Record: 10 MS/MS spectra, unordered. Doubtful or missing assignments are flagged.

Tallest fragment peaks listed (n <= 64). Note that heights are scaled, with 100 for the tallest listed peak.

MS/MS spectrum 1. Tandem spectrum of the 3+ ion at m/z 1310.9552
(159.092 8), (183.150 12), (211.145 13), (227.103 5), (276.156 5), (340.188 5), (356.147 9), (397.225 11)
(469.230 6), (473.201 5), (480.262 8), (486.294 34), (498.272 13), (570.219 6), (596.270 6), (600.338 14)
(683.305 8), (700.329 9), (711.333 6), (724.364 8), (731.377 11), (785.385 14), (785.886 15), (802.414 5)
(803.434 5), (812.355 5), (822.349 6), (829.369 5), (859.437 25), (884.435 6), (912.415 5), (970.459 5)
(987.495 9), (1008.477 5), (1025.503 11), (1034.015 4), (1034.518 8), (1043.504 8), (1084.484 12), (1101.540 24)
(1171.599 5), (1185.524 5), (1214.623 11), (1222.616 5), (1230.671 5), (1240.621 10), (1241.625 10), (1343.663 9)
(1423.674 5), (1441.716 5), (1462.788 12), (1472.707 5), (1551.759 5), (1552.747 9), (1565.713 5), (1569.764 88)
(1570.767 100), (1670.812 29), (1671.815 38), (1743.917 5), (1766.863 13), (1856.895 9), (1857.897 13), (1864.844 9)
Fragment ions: 276.156 y2 | 486.294 y4 | 600.338 y5 | 731.377 y6 | 802.414 y7 | 859.437 y8 | 987.495 y9 | 1101.540 y10 | 1214.623 y11 | 1343.663 y12 | 1472.707 y13 | 1569.764 y14 | 785.385 y14^2 | 1670.812 y15 | 1856.895 y16 | 1034.015 y18^2 | 1551.759 y27^2 | 473.201 b5 | 700.329 b7 | 829.369 b8 | 1043.504 b10 | 1171.599 b11 | 1864.844 b17 | 1552.747 y14-NH3 | 570.219 b6-NH3 | 683.305 b7-NH3 | 912.415 b9-H2O | 1240.621 b12-H3PO4 | 1766.863 b17-H3PO4 | 183.150 int(PL-CO) | 211.145 int(PL) | 227.103 int(PE) | 340.188 int(PLE) | 356.147 int(PEE) | 397.225 int(PLW) | 469.230 int(PEEI) | 498.272 int(PLWT) | 711.333 int(PEEINQ) | 724.364 int(PLWTPE) | 159.092 imm. W | 785.886 y14^2 M+1 | 1034.518 y18^2 M+1 | 1241.625 b12-H3PO4 M+1 | 1570.767 y14 M+1 | 1671.815 y15 M+1 | 1857.897 y16 M+1
Best match: SAGQENLETLKS[Phospho]PETQAPLWTPEEINQGAMNPLEK
How sure: 85%
Close rivals: SAGQENLETLKSPET[Phospho]QAPLWTPEEINQGAMNPLEK (15%)
Positional isomers that this scan does not fully resolve.
Precursor mass error: +1.1 ppm; Residues whose order the peaks leave open: S1-E5, N6-L7, T9-L10, S12-A17, P18-L19, P32-L33, E34-K35

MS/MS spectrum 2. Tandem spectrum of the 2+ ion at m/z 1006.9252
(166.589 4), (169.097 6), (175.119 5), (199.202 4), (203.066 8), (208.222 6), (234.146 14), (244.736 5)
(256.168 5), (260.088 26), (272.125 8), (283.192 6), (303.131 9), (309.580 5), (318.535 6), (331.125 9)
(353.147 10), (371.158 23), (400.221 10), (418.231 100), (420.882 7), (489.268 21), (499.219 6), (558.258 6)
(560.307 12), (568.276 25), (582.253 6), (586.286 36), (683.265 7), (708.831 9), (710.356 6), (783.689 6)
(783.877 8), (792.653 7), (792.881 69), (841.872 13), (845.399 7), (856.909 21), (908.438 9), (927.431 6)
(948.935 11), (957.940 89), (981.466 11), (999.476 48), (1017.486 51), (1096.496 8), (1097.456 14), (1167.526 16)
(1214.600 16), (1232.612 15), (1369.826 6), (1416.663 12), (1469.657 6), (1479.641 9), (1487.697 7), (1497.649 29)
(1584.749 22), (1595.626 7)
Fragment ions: 234.146 y2 | 418.231 y4 | 489.268 y5 | 560.307 y6 | 1097.456 y11 | 841.872 y17^2 | 203.066 b2 | 260.088 b3 | 331.125 b4 | 499.219 b6 | 1595.626 b17 | 400.221 y4-H2O | 845.399 y9-H3PO4 | 999.476 y11-H3PO4 | 1214.600 y13-H3PO4 | 1416.663 y15-H3PO4 | 708.831 y15-H3PO4^2 | 1487.697 y16-H3PO4 | 1584.749 y17-H3PO4 | 792.881 y17-H3PO4^2 | 856.909 y19-H3PO4^2 | 683.265 b8-H2O | 1497.649 b17-H3PO4 | 303.131 a4 | 957.940 parent-H3PO4^2 | 169.097 int(AP) | 272.125 int(EAA) | 371.158 int(PASD) | 586.286 int(PASDSK)
Best match: SDGAPASDSKPGS[Phospho]SEAAPSSK
How sure: 35%
Close rivals: SDGAPASDSKPGSS[Phospho]EAAPSSK (30%); SDGAPAS[Phospho]DSKPGSSEAAPSSK (25%); SDGAPASDS[Phospho]KPGSSEAAPSSK (5%)
Positional isomers that this scan does not fully resolve.

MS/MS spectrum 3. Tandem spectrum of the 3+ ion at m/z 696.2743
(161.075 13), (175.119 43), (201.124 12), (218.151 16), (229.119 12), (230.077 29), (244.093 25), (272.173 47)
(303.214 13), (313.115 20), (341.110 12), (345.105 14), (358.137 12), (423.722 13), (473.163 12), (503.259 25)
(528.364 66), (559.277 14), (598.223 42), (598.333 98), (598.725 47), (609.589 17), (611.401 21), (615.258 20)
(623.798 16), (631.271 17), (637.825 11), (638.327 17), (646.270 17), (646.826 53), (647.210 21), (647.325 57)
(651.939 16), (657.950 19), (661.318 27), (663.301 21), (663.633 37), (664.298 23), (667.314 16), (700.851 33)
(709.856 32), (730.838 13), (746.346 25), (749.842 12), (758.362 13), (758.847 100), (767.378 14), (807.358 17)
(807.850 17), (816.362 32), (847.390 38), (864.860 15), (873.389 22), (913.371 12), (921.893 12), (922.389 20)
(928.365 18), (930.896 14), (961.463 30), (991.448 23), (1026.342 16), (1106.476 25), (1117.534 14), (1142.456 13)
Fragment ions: 175.119 y1 | 303.214 y2 | 528.364 y4 | 1117.534 y9 | 559.277 y9^2 | 623.798 y10^2 | 667.314 y11^2 | 615.258 y16^3 | 244.093 b3 | 358.137 b4 | 473.163 b5 | 611.401 y5-H3PO4 | 758.847 y14-H3PO4^2 | 816.362 y15-H3PO4^2 | 873.389 y16-H3PO4^2 | 913.371 y16-H2O^2 | 930.896 y17-H3PO4^2 | 341.110 b4-NH3 | 345.105 int(DND)
Best match: GADNDGS[Phospho]GSESGYTT[Phospho]PKKR
How sure: 80%
Close rivals: GADNDGS[Phospho]GSES[Phospho]GYTTPKKR (5%)
Positional isomers that this scan does not fully resolve.

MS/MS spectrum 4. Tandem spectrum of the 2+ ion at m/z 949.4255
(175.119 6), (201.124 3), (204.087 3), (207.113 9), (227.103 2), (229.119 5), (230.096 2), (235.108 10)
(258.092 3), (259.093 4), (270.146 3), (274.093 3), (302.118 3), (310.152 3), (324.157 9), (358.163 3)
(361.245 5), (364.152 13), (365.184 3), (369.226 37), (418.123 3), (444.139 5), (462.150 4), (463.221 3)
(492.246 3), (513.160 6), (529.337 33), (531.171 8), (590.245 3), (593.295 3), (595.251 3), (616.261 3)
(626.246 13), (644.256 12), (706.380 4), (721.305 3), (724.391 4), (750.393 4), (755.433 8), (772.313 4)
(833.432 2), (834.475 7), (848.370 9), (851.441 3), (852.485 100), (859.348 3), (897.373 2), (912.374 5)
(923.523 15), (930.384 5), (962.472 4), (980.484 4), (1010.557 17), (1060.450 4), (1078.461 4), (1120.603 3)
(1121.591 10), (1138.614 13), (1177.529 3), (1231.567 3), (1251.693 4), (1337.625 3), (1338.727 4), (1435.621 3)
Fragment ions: 361.245 y3 | 529.337 y5 | 755.433 y7 | 852.485 y8 | 923.523 y9 | 1010.557 y10 | 1138.614 y11 | 1251.693 y12 | 1338.727 y13 | 834.475 y8-H2O | 1120.603 y11-H2O | 1121.591 y11-NH3 | 302.118 b3-H3PO4 | 462.150 b4-H3PO4 | 201.124 int(SI) | 227.103 int(PE) | 270.146 int(PAT) | 324.157 int(PPE) | 492.246 int(PPEPA) | 593.295 int(PPEPAT)
Best match: TS[Phospho]MC[Carbamidomethyl]SIQSAPPEPATLK
How sure: 65%
Close rivals: T[Phospho]SMC[Carbamidomethyl]SIQSAPPEPATLK (30%)
Positional isomers that this scan does not fully resolve.

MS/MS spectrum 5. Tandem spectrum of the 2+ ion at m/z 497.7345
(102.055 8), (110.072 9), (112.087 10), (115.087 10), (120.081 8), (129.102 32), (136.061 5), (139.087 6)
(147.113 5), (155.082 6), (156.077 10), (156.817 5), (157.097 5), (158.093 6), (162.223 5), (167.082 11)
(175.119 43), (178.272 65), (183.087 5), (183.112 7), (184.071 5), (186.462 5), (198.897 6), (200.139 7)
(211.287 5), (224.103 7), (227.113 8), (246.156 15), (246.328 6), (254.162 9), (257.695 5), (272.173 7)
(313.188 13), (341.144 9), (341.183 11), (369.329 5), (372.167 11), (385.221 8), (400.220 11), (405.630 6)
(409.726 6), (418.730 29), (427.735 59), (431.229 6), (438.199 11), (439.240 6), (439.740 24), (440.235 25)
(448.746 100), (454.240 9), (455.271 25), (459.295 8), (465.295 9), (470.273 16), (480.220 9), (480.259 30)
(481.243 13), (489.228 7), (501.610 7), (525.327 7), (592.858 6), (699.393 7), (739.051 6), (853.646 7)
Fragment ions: nothing assigned
Best match: no confident match

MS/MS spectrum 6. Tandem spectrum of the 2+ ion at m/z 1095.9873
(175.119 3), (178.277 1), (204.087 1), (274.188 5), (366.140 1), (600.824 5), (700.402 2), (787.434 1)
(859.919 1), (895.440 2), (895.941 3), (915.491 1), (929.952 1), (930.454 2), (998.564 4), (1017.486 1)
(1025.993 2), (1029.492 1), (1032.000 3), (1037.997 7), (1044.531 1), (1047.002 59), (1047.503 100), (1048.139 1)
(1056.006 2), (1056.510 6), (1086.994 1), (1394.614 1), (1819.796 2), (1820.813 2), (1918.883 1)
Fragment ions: nothing assigned
Best match: not identified

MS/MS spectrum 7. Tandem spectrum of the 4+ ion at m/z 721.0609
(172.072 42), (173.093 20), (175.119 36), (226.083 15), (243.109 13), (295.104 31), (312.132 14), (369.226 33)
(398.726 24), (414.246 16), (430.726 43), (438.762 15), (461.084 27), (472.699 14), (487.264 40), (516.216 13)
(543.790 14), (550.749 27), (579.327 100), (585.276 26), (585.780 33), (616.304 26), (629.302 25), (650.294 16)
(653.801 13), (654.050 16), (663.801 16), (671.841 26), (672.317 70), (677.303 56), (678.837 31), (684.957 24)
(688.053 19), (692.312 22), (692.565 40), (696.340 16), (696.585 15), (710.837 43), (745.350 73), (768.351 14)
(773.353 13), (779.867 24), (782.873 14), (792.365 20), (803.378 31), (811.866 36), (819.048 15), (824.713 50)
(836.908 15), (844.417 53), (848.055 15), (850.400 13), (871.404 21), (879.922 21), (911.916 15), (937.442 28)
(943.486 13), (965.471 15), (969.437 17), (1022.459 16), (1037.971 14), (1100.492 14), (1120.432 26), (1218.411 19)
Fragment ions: 175.119 y1 | 430.726 y7^2 | 629.302 y11^2 | 710.837 y12^2 | 768.351 y13^2 | 811.866 y14^2 | 911.916 y16^2 | 969.437 y17^2 | 1037.971 y18^2 | 692.312 y18^3 | 773.353 y21^3 | 792.365 y22^3 | 824.713 y23^3 | 172.072 b2 | 243.109 b3 | 398.726 y7-CH4SO^2 | 678.837 y12-CH4SO^2 | 779.867 y14-CH4SO^2 | 879.922 y16-CH4SO^2 | 937.442 y17-CH4SO^2 | 226.083 b3-NH3 | 312.132 b4-H3PO4
Best match: GNAS[Phospho]PGAATHDSLSDYGPQDSRPTPM[Oxidation]R
How sure: 95%
Precursor mass error: +0.4 ppm; Residues whose order the peaks leave open: G1-N2, A7-T9, S12-L13, G17-D20, S21-M26

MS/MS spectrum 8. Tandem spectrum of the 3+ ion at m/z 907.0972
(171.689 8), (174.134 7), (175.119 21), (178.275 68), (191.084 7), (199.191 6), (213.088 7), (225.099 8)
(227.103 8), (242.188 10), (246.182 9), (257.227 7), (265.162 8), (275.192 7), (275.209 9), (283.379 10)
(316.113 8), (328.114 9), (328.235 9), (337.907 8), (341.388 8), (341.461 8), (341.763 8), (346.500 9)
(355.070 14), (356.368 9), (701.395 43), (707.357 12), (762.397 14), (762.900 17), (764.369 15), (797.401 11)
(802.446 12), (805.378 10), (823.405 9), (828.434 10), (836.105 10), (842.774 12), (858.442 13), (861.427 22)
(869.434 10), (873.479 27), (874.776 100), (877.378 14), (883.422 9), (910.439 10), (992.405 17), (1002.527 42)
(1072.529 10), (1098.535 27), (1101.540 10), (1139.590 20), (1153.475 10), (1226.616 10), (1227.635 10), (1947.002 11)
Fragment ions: nothing assigned
Best match: no confident match

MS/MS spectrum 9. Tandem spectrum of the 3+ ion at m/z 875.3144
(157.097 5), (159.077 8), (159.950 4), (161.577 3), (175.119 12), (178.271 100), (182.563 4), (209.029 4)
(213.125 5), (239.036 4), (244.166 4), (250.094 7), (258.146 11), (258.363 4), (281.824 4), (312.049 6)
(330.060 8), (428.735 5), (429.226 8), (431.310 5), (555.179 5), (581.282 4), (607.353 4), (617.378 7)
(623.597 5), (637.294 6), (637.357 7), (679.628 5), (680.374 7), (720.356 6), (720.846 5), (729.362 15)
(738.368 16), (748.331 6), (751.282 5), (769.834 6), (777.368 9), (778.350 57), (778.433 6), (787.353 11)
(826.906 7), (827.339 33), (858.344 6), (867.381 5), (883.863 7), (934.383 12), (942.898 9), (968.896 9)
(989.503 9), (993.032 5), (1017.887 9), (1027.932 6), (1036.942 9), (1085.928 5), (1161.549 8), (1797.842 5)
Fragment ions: nothing assigned
Best match: no reliable match

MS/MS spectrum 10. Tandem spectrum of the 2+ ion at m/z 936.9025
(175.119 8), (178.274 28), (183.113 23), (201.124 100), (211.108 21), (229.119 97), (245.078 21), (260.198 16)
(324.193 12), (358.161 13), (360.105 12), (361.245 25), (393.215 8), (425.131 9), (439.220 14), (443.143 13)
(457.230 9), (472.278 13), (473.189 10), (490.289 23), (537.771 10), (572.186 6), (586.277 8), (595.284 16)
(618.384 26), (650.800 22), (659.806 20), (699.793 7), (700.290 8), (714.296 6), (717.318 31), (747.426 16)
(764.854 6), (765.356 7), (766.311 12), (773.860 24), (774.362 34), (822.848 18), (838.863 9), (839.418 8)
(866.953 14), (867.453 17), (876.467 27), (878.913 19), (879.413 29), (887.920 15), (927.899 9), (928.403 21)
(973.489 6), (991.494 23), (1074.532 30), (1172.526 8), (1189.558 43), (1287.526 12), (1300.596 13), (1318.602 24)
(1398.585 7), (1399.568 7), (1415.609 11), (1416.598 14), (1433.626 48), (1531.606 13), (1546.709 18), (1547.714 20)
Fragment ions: 260.198 y2 | 361.245 y3 | 490.289 y4 | 618.384 y5 | 747.426 y6 | 876.467 y7 | 991.494 y8 | 1172.526 y9 | 1287.526 y10 | 1416.598 y11 | 1531.606 y12 | 766.311 y12^2 | 822.848 y13^2 | 229.119 b2 | 457.230 b4 | 586.277 b5 | 472.278 y4-H2O | 973.489 y8-H2O | 1074.532 y9-H3PO4 | 537.771 y9-H3PO4^2 | 1189.558 y10-H3PO4 | 595.284 y10-H3PO4^2 | 1318.602 y11-H3PO4 | 1398.585 y11-H2O | 1399.568 y11-NH3 | 659.806 y11-H3PO4^2 | 699.793 y11-H2O^2 | 700.290 y11-NH3^2 | 1433.626 y12-H3PO4 | 717.318 y12-H3PO4^2 | 1546.709 y13-H3PO4 | 773.860 y13-H3PO4^2 | 211.108 b2-H2O | 324.193 b3-H2O | 439.220 b4-H2O | 201.124 a2 | 887.920 parent-H3PO4^2 | 927.899 parent-H2O^2 | 928.403 parent-NH3^2 | 245.078 int(DE) | 358.161 int(LDE) | 360.105 int(DED) | 473.189 int(LDED) | 774.362 y13-H3PO4^2 M+1 | 1547.714 y13-H3PO4 M+1
Best match: EVLDEDT[Phospho]DEEKETLK
How sure: 99%
Precursor mass error: -1.1 ppm; Residues whose order the peaks leave open: E1-V2, L14-K15

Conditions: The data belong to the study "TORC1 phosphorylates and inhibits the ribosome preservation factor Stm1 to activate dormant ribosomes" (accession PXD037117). Species in the dataset: Saccharomyces cerevisiae and Homo sapiens. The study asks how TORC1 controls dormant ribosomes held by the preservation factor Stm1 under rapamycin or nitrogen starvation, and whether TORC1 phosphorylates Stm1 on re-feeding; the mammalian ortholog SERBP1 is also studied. Source instrument: Orbitrap Fusion Lumos.